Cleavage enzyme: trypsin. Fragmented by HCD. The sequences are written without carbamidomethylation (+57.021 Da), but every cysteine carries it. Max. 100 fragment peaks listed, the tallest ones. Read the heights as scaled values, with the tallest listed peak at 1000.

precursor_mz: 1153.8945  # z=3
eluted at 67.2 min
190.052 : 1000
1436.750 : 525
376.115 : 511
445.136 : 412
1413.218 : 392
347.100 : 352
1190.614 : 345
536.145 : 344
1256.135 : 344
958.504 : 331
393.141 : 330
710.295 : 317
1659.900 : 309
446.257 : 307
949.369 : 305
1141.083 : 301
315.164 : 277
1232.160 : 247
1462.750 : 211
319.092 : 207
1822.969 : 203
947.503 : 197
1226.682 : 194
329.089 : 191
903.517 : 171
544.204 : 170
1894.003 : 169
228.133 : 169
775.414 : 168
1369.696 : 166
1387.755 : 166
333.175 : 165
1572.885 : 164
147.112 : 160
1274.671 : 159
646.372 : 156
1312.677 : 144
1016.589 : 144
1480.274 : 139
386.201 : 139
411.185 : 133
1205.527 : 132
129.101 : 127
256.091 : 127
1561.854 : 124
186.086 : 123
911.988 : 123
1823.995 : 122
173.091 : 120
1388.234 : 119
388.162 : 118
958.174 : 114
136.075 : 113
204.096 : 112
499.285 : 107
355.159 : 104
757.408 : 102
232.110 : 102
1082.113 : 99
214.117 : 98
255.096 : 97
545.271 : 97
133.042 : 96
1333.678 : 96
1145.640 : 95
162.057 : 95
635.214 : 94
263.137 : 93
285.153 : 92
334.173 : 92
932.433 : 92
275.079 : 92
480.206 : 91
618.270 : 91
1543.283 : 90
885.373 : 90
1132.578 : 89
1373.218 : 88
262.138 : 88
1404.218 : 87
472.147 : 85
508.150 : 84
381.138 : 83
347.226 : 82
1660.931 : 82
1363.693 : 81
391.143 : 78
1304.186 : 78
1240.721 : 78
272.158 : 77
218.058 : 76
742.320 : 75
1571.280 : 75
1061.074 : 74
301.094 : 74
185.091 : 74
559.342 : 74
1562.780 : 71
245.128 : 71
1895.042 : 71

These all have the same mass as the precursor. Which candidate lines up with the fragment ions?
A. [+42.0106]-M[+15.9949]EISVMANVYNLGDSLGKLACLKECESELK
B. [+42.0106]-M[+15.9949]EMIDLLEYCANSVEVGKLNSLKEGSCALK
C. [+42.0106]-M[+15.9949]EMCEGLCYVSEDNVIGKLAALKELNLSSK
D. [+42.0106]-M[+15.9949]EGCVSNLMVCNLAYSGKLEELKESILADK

Candidate D. Looking at matched b and y ions, we get 6 for A, 5 for B, 4 for C and 33 for D.

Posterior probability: 99%
Peak identities:
y(1)	147.11
y(2)	262.14
y(3)	333.18
y(4)	446.26
y(5)	559.34
y(6)	646.37
y(7)	775.41
y(8)	903.52
y(9)	1016.59
y(10)	1145.64
y(11)	1274.67
y(12)	1387.76
y(14)	1572.89
y(15)	1659.90
y(16)	1822.97
y(16)^2	911.99
y(17)	1894.00
y(17)^2	947.50
y(19)^2	1061.07
y(20)^2	1141.08
y(21)^2	1190.61
y(22)^2	1256.14
y(23)^2	1312.68
y(24)^2	1369.70
y(25)^2	1413.22
y(26)^2	1462.75
y(28)^2	1571.28
b(1)	190.05
b(2)	319.09
b(3)	376.12
b(4)	536.15
b(5)	635.21
b(8)	949.37
y(1)-18	129.10
y(3)-18	315.16
y(7)-18	757.41
y(20)-17^2	1132.58
y(25)-18^2	1404.22
b(2)-64	255.10
b(4)-64	472.15
b(8)-64	885.37
a(1)	162.06
a(4)	508.15
int. GC	218.06
int. NL	228.13
int. CN	275.08
int. EGC-18	329.09
int. EGC	347.10
int. CNL	388.16
int. MVC	391.14
imm C(cam)	133.04
imm Y	136.08